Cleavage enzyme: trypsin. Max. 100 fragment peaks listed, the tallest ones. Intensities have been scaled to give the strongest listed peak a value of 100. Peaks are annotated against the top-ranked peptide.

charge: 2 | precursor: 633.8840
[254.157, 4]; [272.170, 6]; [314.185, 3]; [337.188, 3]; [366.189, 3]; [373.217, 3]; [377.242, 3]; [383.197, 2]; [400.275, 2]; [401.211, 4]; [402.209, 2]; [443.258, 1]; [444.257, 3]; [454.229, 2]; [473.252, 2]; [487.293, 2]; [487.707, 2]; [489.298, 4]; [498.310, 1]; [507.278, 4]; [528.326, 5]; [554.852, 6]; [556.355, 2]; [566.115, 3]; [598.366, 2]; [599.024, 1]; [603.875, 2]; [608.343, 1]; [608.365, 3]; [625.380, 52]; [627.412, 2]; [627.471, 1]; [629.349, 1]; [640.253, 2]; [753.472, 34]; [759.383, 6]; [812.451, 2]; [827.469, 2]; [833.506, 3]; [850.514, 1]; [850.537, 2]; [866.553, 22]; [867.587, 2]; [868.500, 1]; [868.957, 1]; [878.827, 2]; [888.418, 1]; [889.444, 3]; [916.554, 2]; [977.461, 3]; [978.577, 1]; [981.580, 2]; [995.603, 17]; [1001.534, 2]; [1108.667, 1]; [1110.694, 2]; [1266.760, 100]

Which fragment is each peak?
272.170 y2, 528.326 y4, 625.380 y5, 753.472 y6, 377.242 y6²⁺, 866.553 y7, 498.310 y8²⁺, 1108.667 y9, 554.852 y9²⁺, 598.366 y10²⁺, 995.603 b9, 608.343 y5-NH3, 383.197 b4-H2O, 978.577 b9-NH3, 489.298 b9-H2O²⁺, 1266.760 precursor

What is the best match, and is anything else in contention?
ASLELKPQKPR [secure, 99%]

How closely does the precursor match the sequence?
The m/z should be 633.8801 in theory, so the error is +6.2 ppm.